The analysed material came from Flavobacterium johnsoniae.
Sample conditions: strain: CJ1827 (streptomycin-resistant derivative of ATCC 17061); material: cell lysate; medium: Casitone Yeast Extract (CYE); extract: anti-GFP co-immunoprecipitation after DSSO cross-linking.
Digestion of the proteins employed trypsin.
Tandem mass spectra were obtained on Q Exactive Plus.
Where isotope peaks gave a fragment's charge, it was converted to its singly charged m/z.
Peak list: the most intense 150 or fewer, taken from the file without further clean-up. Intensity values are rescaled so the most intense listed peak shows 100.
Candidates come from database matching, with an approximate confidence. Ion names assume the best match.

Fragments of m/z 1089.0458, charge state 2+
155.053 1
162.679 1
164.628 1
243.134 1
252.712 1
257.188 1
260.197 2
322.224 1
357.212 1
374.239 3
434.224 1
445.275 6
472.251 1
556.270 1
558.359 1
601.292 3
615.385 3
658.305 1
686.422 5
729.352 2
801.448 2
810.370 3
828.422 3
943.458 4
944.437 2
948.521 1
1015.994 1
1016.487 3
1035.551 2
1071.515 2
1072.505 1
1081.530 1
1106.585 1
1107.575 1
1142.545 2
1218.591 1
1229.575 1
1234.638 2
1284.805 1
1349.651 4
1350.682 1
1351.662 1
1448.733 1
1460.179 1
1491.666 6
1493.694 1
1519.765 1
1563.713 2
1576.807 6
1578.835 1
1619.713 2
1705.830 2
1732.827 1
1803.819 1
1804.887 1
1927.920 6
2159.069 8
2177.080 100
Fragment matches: 2177.080 = p; 445.275 = y4; 1576.807 = y16; 1491.666 = b15; 686.422 = y7; 1349.651 = y13; 943.458 = b10; 1016.487 = y21-NH3 2+; 828.422 = b9; 374.239 = y3; 615.385 = y6; 601.292 = b6; 810.370 = b17 2+; 1071.515 = b11; 1234.638 = y12; 1035.551 = y10; 729.352 = b8; 1142.545 = b12; 1705.830 = y17; 260.197 = y2; 1619.713 = b17; 801.448 = y8; 1732.827 = b18; 1106.585 = y11; 1448.733 = y14; 472.251 = b5; 1803.819 = b19; 948.521 = y9; 1519.765 = y15; 1015.994 = b21 2+; 1229.575 = b13; 558.359 = y5; 357.212 = y3-NH3; 658.305 = b7
Candidates:
1) KGTNAEGAVDQASFDAGIANIK: 0.99
PTMs: none
Elemental formula: C92H149N27O34
Calculated monoisotopic mass: 2176.0760 Da
Mass error: +0.5 ppm
Share of listed intensity explained: 84%
Species: Flavobacterium johnsoniae
Observed mass: 2176.077 Da
Order taken from the database: K1-A5